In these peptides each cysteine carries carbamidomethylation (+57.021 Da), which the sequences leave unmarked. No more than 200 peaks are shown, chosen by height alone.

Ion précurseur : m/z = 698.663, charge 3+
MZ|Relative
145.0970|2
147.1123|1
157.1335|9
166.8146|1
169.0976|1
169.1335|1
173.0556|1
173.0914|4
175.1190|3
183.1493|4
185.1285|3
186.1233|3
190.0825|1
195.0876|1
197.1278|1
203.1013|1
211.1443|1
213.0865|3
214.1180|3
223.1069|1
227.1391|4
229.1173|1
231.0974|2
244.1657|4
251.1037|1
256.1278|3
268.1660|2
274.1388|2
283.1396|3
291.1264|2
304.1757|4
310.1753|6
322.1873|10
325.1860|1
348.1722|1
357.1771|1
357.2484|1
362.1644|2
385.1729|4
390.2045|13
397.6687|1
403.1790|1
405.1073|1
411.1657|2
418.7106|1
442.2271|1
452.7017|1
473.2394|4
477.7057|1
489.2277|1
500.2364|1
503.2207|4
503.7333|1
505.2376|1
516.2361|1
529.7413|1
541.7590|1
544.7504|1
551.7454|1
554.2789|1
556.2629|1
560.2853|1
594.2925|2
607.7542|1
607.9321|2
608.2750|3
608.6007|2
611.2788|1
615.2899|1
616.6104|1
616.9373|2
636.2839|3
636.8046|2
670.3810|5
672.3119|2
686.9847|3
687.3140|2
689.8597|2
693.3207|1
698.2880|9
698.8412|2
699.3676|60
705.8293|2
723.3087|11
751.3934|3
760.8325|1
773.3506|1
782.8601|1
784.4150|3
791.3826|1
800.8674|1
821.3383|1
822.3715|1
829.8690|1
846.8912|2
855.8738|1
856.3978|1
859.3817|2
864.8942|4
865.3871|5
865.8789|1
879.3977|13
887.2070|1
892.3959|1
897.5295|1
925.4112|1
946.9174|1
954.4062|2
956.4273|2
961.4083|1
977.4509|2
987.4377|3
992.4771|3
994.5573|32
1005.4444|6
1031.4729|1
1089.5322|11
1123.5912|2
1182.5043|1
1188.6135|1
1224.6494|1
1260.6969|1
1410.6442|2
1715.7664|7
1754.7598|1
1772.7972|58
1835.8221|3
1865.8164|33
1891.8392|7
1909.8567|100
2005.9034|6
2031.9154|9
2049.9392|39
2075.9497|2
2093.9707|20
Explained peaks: no ion series assigned
Matches: no reliable match
Precursor neutral mass: 2092.967 Da

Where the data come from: Species of origin: Arabidopsis thaliana. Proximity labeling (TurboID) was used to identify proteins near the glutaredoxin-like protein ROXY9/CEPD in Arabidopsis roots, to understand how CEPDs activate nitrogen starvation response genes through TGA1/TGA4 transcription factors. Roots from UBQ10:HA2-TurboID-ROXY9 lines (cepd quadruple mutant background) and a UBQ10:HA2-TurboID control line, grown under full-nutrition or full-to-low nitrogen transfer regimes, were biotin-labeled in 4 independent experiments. Conditions of this sample: strain: Col-0; material: root; treatment: biotin 150 µM, 1 h; extract: streptavidin pull-down of biotinylated proteins. Proteolysis: trypsin. Instrument | Q Exactive HF. Peaks come from MaxQuant's processed lists, in which most multiply charged fragments are given as 1+.